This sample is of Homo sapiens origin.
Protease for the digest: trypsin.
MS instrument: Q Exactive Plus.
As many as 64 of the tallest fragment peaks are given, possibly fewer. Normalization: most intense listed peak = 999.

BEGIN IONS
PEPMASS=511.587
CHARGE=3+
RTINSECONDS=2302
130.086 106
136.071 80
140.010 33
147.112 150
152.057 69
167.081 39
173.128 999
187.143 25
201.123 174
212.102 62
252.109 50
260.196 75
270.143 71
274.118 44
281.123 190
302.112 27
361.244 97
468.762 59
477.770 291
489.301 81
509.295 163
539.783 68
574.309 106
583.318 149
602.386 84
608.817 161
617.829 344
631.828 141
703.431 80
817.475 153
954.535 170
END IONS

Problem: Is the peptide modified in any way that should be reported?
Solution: Yes. Modification(s): phosphorylation on S3.

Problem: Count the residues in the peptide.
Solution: Its length is 13 residues.

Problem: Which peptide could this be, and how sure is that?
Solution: SLS(+79.97)PNHNTLQTLK
Confidence: very strong, 99%
Close rivals: nothing close

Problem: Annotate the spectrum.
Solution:
147.112	y1
260.196	y2
361.244	y3
489.301	y4
602.386	y5
703.431	y6
817.475	y7
954.535	y8
477.770	y8^2
583.318	y10^2
201.123	b2
130.086	y1-NH3
468.762	y8-H2O^2
574.309	y10-H2O^2
617.829	y11-H3PO4^2
270.143	b3-H3PO4
173.128	a2
212.102	internal-PN
252.109	internal-NH